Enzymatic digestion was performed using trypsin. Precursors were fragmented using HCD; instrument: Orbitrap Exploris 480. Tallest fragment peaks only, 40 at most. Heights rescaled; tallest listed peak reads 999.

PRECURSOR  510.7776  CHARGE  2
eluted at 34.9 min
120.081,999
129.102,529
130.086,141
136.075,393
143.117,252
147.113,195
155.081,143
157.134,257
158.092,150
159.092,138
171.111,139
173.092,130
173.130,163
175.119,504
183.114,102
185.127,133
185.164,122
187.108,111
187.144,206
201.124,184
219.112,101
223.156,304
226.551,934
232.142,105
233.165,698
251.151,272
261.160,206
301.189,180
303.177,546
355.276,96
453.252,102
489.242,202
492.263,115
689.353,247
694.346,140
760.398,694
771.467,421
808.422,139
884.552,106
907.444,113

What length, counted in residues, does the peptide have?
9 residues.

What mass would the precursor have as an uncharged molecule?
In daltons, 1019.541, from (m/z − 1.00728) × 2.

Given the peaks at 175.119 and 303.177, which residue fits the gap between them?
The gap equals 128.058 and corresponds to glutamine (Q), which has a residue mass of 128.059.

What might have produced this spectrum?
LFATVADQR (99%)

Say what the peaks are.
F immonium = 120.08 | y1-NH3 = 158.09 | y1 = 175.12 | a2 = 233.17 | b2 = 261.16 | y2 = 303.18 | y4 = 489.24 | y6 = 689.35 | y7 = 760.40